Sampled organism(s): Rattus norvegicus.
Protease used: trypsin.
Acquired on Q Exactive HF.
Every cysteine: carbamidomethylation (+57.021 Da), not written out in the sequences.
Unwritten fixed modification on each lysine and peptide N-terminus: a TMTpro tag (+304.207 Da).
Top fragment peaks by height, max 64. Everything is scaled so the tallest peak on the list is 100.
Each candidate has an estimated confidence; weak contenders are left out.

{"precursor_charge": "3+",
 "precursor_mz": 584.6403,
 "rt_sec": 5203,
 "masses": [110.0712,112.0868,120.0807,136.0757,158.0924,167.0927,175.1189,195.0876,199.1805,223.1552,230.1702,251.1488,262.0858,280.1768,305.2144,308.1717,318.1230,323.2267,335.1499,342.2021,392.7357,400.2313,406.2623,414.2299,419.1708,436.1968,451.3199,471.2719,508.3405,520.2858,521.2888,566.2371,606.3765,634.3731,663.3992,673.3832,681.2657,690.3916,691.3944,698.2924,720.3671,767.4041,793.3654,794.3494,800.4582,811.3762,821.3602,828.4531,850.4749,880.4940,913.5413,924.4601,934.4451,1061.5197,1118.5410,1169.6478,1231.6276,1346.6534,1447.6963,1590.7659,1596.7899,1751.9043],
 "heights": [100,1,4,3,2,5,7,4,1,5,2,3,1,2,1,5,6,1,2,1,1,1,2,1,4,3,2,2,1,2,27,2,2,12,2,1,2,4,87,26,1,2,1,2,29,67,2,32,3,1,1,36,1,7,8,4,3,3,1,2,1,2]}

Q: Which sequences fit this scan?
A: TDLGHILDFTCR 99%

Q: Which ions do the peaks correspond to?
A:
110.0712 Imm-H
112.0868 Imm-R-17
120.0807 Imm-F
158.0924 y1-17
167.0927 int GH-28
175.1189 y1
195.0876 int GH
223.1552 int HI-28
251.1488 int HI
262.0858 int TC
305.2144 whole tag
308.1717 int LGH
318.1230 y2-17
335.1499 y2
342.2021 int ILD
406.2623 b1
419.1708 y3-17
436.1968 y3
471.2719 b6^2
521.2888 b2
566.2371 y4-17
606.3765 a3
634.3731 b3
663.3992 a4
673.3832 b4-18
681.2657 y5-17
691.3944 b4
698.2924 y5
793.3654 y6-18
794.3494 y6-17
800.4582 a5
811.3762 y6
828.4531 b5
924.4601 y7
1061.5197 y8
1118.5410 y9
1169.6478 b8
1231.6276 y10
1346.6534 y11
1751.9043 prec

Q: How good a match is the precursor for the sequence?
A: The theoretical m/z is 584.6405, which gives an error of -0.4 ppm.

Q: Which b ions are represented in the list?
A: b1, b2, b3, b4, b5, b6 and b8.